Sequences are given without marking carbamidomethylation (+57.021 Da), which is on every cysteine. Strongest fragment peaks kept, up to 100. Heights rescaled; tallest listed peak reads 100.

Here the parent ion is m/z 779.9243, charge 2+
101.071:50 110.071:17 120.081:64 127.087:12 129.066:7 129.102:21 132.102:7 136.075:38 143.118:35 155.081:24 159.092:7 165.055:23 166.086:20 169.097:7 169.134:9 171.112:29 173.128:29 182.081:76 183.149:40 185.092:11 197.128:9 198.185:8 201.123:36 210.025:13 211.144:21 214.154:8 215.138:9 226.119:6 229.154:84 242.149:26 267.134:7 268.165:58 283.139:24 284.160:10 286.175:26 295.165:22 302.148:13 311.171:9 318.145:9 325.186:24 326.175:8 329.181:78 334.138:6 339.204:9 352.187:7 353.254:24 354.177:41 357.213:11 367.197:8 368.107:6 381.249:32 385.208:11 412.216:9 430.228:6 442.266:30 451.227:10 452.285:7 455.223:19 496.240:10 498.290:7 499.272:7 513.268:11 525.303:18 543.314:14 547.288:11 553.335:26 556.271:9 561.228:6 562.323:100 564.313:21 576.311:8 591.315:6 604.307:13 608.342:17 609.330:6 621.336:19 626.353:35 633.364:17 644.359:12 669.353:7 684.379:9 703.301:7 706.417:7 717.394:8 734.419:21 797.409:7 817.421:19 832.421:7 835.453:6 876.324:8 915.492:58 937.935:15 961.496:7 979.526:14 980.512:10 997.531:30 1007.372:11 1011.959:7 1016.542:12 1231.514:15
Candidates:
- SLQLTTPANAPIGLY - secure, 99%
PTMs: none; Calculated mass: 1557.8403 Da; Precursor mass error: -4.0 ppm; Organism: Homo sapiens; Measured neutral mass: 1557.834 Da; Residues whose order the peaks leave open: S1-L2, P7-N9, P11-I12
Fragment ions: 101.07: Q immonium; 136.08: Y immonium; 173.13: a2; 182.08: y1; 201.12: b2; 268.17: internal PIG; 283.14: internal PAN; 295.17: y2; 311.17: b3-18; 329.18: b3; 339.20: internal APIG; 352.19: y3; 354.18: internal PANA; 381.25: internal PIGL; 442.27: b4; 451.23: internal PANAP; 525.30: b5-18; 543.31: b5; 562.32: y5; 564.31: internal PANAPI; 626.35: b6-18; 633.36: y6; 644.36: b6; 915.49: y9; 979.53: b10-18; 980.51: b10-17; 997.53: b10; 1016.54: y10

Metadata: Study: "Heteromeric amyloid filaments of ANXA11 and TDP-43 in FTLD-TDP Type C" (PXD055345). Source species: Homo sapiens. Sample details: material: prefrontal cortex, sarkosyl-insoluble filament extract; clinical group: FTLD-TDP type C; extract: sarkosyl-insoluble, chymotrypsin digest; fraction: 2. Protease for the digest: chymotrypsin. For these measurements the instrument was Q Exactive Plus and fragmentation was done by HCD.